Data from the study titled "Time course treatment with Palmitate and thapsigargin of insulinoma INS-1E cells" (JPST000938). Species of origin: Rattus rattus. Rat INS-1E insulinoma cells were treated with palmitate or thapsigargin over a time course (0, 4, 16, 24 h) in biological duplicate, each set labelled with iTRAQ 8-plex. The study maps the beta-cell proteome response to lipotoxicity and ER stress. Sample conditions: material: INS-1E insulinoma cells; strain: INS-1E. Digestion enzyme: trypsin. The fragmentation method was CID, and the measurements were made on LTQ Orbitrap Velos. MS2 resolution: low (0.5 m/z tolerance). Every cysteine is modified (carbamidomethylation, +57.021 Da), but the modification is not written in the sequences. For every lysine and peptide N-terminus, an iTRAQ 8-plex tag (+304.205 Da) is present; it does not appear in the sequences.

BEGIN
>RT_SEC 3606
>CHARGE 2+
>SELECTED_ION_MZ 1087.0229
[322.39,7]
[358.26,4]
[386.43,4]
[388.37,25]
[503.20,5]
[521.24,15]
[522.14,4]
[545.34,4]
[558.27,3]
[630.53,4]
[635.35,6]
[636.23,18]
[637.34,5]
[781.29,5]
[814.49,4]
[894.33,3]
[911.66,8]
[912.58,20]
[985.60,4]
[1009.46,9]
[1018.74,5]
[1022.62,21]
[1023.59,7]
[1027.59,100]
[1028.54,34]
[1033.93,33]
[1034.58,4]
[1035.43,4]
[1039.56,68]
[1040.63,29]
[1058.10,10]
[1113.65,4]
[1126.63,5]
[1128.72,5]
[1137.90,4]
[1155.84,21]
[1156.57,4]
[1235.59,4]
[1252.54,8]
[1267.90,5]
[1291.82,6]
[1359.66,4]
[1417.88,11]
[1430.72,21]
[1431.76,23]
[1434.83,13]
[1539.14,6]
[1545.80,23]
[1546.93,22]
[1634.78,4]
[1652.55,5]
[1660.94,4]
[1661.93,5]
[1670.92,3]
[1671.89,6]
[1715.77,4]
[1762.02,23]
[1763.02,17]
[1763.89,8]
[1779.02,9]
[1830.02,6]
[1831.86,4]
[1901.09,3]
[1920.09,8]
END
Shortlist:
#1 TDDYLDQP(+15.99)CLETINR, 30%
Measured neutral mass: 2172.031 Da
Ion assignments:
1018.74: y8
521.24: b2
636.23: b3
912.58: b5
1027.59: b6
1155.84: b7
1670.92: b11
1128.72: y9-H2O
1634.78: y13-H2O
781.29: b4-H2O
1009.46: b6-H2O
522.14: b2 isotope
637.34: b3 isotope
1028.54: b6 isotope